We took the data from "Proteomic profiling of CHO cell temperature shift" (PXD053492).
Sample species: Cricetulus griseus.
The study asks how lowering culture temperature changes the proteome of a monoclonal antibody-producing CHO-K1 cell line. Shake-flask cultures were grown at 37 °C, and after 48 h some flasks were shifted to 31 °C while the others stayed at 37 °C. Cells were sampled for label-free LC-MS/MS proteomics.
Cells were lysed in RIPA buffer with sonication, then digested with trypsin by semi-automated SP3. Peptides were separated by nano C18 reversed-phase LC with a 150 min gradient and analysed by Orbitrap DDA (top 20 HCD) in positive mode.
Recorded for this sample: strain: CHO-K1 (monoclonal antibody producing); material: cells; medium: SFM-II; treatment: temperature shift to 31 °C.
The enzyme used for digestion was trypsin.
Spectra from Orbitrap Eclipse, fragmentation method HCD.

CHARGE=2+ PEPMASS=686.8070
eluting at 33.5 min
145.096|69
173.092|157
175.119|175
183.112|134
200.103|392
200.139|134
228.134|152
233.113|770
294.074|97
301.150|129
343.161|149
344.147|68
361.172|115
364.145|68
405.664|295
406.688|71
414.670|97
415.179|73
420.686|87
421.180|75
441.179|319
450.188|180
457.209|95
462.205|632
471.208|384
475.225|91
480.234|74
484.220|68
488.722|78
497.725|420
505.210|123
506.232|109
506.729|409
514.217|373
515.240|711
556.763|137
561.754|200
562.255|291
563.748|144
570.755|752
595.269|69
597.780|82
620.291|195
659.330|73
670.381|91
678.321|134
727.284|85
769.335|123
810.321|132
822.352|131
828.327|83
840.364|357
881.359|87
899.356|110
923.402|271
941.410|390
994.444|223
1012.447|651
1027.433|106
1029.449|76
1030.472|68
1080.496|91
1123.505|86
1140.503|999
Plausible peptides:
1) LPC[+57.0215]HSSSATAQVD (confidence 0.99)
Modifications: carbamidomethylation on C3
Calculated mass: 1371.6089 Da
Error: -6.9 ppm
Intensity explained: 68%
Bond coverage: 7 of 12
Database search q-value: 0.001
Precursor neutral mass: 1371.599 Da
Peptide ends: one end was not made by the enzyme
Order not shown by the fragments: L1-S5
Assignments: 145.096 int AT-CO, 173.092 int AT, 200.103 int AQ, 200.139 int QV-CO, 228.134 int QV, 233.113 y2, 301.150 int TAQ, 343.161 y3-H2O, 344.147 y3-NH3, 361.172 y3, 415.179 y4-NH3, 420.686 b8²⁺, 462.205 b9-H2O²⁺, 471.208 b9²⁺, 497.725 b10-H2O²⁺, 506.729 b10²⁺, 515.240 y5-H2O, 561.754 b11-H2O²⁺, 570.755 b11²⁺, 595.269 b5, 620.291 b12²⁺, 769.335 b7, 822.352 b8-H2O, 840.364 b8, 923.402 b9-H2O, 941.410 b9, 994.444 b10-H2O, 1012.447 b10, 1140.503 b11